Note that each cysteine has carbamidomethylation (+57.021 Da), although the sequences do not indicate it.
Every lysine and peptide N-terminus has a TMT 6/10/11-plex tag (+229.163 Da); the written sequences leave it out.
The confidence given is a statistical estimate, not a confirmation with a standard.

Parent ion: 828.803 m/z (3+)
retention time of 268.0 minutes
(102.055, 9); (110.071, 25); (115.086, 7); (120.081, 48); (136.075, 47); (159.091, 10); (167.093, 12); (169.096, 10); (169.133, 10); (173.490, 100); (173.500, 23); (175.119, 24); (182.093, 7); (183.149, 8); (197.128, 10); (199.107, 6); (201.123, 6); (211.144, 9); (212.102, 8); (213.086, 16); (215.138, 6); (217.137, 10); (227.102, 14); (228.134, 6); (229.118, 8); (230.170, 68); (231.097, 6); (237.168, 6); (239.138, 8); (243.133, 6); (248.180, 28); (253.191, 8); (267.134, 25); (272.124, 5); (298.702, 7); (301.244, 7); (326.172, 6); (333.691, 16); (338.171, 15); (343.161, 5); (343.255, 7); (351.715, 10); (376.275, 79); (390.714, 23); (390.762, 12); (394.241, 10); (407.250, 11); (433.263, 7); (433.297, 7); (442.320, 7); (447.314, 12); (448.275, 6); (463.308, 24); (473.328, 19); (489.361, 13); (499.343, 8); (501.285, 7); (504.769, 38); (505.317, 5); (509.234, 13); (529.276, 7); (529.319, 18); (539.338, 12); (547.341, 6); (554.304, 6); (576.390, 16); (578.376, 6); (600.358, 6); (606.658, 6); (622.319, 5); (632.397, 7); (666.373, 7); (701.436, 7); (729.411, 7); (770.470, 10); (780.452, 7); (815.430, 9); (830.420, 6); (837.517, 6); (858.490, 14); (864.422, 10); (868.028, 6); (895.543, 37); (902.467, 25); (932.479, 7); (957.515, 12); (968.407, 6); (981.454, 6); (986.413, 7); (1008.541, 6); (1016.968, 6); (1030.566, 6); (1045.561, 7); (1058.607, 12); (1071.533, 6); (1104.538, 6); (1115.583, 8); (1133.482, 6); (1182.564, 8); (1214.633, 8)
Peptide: VLGPLADYLVVNVSSPNTAGLR
Chance of being right: 90%
Mods: only the fixed ones | Explained intensity: 19% | Cleavages seen: 8 of 21 | Species: Sus scrofa | Residues whose order the peaks leave open: V1-L2, P4-D7, L9-V11, N12-V13, S15-L21
Annotation:
136.08	immonium Y
175.12	y1
230.17	whole tag
301.24	a1
442.32	b2
499.34	b3
815.43	y8
895.54	b7
902.47	y9
1058.61	b8
1115.58	y11

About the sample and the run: Sample species: Sus scrofa domesticus. Sample conditions: strain: Large White; material: myocardial tissue. The proteins had been digested by trypsin. These are HCD spectra acquired on Orbitrap Fusion.